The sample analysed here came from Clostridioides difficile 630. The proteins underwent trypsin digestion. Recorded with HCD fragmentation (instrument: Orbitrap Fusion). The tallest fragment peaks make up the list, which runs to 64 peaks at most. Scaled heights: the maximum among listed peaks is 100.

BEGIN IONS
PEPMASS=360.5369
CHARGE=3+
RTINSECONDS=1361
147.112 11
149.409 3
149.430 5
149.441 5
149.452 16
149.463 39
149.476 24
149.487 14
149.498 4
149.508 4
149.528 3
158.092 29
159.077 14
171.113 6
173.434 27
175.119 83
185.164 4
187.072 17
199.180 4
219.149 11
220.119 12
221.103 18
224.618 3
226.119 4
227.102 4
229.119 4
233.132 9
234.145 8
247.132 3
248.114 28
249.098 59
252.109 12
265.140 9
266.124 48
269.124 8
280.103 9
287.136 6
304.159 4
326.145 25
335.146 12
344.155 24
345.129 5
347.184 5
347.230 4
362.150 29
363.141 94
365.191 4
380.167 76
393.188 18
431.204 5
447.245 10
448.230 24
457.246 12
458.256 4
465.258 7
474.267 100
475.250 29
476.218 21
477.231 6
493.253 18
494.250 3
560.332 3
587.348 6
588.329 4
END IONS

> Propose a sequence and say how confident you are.
QHNLLIGER
Certainty: very high

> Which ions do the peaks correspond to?
175.119 y1, 304.159 y2, 474.267 y4, 587.348 y5, 266.124 b2, 380.167 b3, 493.253 b4, 247.132 b4^2+, 158.092 y1-NH3, 287.136 y2-NH3, 344.155 y3-NH3, 457.246 y4-NH3, 248.114 b2-H2O, 249.098 b2-NH3, 363.141 b3-NH3, 476.218 b4-NH3, 588.329 b5-H2O, 465.258 a4, 159.077 internal GE-CO, 171.113 internal IG, 187.072 internal GE, 252.109 internal HN, 365.191 internal HNL

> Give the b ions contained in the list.
b2, b3 and b4.